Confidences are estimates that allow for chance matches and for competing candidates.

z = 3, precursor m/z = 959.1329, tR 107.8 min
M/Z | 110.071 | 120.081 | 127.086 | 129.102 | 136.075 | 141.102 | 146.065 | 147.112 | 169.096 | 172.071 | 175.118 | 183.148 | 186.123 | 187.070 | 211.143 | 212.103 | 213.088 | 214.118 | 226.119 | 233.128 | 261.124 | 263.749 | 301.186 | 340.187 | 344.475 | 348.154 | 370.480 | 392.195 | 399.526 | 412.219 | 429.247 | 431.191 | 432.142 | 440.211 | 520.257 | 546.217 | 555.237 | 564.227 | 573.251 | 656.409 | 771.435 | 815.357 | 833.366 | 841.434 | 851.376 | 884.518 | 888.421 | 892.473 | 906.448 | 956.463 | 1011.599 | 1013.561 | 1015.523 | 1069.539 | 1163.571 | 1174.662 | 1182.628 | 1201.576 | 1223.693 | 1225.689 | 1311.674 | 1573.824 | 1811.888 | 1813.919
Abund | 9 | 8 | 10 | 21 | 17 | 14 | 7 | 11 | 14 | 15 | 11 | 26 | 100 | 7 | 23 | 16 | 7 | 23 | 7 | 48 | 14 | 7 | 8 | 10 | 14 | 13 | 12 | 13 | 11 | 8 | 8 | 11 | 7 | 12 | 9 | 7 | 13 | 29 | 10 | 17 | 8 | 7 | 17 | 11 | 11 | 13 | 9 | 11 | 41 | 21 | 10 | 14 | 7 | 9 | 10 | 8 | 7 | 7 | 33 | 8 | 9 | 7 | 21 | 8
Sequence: NVPYSTDSTVPSASASELIDHALQMNK [90%]
Modified residues: none
Bonds covered: 11 of 26
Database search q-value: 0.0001
Precursor neutral mass: 2874.377 Da
Residues whose order the peaks leave open: N1-V2, P3-Y4, S5-V10, P11-S16, H21-L23, M25-N26
Peaks accounted for: imm H at 110.071 | y1-H2O at 129.102 | imm Y at 136.075 | y1 at 147.112 | a2 at 186.123 | b2 at 214.118 | internal PYS at 348.154 | y3 at 392.195 | y4 at 520.257 | internal PYSTD at 564.227 | y7 at 841.434 | y17^2 at 906.448 | y8 at 956.463 | y9 at 1069.539 | y10 at 1182.628 | y23^2 at 1201.576 | y11 at 1311.674 | y17 at 1811.888

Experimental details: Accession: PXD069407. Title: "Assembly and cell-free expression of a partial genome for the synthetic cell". Cleaved with trypsin. The peptides were measured on Q Exactive.